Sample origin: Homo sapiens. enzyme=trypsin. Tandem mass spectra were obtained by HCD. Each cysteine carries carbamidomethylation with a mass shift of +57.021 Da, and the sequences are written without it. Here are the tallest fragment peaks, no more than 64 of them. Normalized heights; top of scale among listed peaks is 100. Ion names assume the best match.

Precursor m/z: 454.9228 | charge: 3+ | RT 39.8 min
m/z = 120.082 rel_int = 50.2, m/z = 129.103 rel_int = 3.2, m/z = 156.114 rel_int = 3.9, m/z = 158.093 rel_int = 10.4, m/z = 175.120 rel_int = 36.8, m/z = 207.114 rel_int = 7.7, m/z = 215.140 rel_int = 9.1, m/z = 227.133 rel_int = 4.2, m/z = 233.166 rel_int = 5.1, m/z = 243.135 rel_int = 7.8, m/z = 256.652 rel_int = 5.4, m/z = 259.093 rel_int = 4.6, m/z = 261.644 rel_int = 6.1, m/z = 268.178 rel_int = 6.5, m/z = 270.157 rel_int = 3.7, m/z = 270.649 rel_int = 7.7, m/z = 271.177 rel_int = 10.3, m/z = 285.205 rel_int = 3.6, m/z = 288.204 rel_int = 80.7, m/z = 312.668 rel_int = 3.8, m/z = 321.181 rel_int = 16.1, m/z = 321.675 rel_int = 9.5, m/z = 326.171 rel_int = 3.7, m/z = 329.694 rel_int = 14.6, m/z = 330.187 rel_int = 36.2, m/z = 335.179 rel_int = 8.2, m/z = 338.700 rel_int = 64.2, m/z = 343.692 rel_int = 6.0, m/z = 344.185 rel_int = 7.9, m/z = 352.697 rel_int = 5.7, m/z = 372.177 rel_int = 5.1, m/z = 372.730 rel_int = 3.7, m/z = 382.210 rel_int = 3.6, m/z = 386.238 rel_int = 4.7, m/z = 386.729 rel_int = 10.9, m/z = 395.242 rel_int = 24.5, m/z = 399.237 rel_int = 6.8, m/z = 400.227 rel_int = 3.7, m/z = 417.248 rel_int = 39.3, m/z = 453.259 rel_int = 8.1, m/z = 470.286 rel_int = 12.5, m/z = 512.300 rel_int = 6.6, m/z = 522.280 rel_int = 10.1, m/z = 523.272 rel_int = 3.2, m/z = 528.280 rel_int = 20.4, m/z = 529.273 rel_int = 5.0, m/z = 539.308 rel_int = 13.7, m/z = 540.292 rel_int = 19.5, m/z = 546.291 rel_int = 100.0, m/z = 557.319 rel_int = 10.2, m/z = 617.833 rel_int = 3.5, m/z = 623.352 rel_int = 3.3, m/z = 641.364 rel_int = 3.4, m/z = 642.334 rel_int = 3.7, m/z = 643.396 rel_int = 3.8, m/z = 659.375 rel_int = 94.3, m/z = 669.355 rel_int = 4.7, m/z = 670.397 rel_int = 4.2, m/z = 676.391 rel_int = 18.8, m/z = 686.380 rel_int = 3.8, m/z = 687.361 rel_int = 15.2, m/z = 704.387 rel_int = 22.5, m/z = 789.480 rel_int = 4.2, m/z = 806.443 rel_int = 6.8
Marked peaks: 175.120 y1 +R, 288.204 y2 +L, 417.248 y3 +E, 546.291 y4 +E, 659.375 y5 +L, 806.443 y6 +F, 617.833 y10(2+), 285.205 b2 +KR, 470.286 b4 +AN, 557.319 b5 +S, 704.387 b6 +F, 352.697 b6(2+), 158.093 y1-17, 271.177 y2-17, 399.237 y3-18, 528.280 y4-18, 641.364 y5-18, 321.675 y5-17(2+), 268.178 b2-17, 453.259 b4-17, 227.133 b4-17(2+), 539.308 b5-18, 540.292 b5-17, 270.157 b5-18(2+), 270.649 b5-17(2+), 686.380 b6-18, 687.361 b6-17, 343.692 b6-18(2+), 344.185 b6-17(2+), 529.273 b9-18(2+), 676.391 a6, 215.140 internal-LE-28, 243.135 internal-LE, 259.093 internal-EE, 372.177 internal-LEE, 120.082 Imm-F
Leading candidate: KRANSFLEELR
Probability: 99%
Other contenders: n/a
Mods: none
Chemical formula: C59H99N19O18
Monoisotopic mass: 1361.7415 Da
Mass error: +3.7 ppm
Bonds covered: 9 of 10
Neutral mass: 1361.747 Da
Order not shown by the fragments: A3-N4